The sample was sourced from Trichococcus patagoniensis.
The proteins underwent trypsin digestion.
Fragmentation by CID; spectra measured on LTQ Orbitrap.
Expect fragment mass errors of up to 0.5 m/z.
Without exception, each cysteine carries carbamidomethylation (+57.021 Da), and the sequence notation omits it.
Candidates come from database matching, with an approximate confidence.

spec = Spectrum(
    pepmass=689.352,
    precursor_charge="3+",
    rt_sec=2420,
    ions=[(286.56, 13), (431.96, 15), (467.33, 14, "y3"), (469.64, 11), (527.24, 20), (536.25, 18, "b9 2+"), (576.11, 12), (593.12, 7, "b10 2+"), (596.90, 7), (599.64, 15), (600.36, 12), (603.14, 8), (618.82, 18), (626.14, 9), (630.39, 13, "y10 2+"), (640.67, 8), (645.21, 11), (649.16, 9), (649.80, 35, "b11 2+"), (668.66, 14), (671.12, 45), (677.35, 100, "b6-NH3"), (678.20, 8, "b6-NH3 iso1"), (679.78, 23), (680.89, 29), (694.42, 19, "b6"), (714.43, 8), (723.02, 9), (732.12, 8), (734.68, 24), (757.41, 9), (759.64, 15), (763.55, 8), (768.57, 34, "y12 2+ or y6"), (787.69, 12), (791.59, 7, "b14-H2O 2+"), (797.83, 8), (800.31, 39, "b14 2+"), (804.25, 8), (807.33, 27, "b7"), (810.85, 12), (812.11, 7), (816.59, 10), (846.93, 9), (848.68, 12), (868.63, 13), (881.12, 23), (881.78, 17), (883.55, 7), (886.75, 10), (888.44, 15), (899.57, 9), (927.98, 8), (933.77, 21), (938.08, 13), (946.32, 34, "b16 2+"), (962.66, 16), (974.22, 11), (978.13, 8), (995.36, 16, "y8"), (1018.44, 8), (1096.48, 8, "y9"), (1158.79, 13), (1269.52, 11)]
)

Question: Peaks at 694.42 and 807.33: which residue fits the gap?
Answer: A residue mass of 113.08, that of leucine or isoleucine (L/I), matches the observed gap of 112.91.

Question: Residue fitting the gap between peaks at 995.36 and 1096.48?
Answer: The two peaks differ by 101.12; this matches threonine (T), residue mass 101.05.

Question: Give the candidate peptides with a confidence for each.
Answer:
1) RGYPGYLYTNLSTLYER [firm]

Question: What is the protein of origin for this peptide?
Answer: V-type ATP synthase beta chain (atpB, A0A2T5IRH0), residues 271 to 287.

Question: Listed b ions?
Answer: b6, b7, b9, b10, b11, b14 and b16.

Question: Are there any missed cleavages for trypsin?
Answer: The enzyme failed to cut after R1, giving a count of 1.

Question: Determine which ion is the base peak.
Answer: The m/z 677.35 peak is b6-NH3, meaning the first 6 residues (RGYPGY), charge 1+ after loss of ammonia.